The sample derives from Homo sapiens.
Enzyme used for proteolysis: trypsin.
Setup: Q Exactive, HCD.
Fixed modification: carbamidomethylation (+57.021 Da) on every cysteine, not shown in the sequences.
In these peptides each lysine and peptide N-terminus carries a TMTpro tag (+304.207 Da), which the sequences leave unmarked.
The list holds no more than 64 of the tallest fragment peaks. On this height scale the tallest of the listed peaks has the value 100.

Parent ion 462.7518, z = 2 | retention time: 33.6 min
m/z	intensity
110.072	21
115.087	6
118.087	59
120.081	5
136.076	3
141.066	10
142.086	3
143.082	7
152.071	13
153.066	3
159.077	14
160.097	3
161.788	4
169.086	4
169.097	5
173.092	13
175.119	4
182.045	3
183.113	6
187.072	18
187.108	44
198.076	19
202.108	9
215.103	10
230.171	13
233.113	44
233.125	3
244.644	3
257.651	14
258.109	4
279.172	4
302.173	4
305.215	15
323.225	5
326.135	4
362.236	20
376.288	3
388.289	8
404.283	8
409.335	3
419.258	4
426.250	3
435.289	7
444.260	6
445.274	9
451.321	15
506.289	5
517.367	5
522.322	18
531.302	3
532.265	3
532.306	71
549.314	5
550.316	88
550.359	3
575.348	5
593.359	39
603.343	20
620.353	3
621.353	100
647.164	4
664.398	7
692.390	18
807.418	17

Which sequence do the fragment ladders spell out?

The precursor m/z of 462.7518 at charge 2+ translates to a neutral mass of 923.489 Da.

In the b series, reading runs from the N-terminus and begins at a proton (1.007):
b1 362.236: +361.229 = G with the terminal +304.21
b3 550.316: +188.080 = a gap that could be G + M, or S + T
b4 621.353: +71.037 = A
b5 692.390: +71.037 = A
b6 807.418: +115.028 = D
Whole peptide (MH+, less water) minus the last b ion: 99.07 = V

That gives G(188.080 Da)AADV; these steps do not settle the rest.

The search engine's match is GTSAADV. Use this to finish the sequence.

The gap of 188.080 is TS, calculated 188.080.
The whole peptide comes to 923.488 Da, against 923.489 measured.

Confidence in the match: 90%
Explained peaks:
mz,ion
621.353,b4
550.316,b3
532.306,b3-H2O
118.087,y1
233.113,y2
593.359,a4
362.236,b1
603.343,b4-H2O
522.322,a3
692.390,b5
187.072,int. AD
807.418,b6
305.215,tag ion
159.077,int. SA
215.103,y2-H2O
141.066,int. SA-H2O
445.274,b2-H2O
664.398,a5
143.082,int. AA
435.289,a2
115.087,int. AA-CO
258.109,int. AAD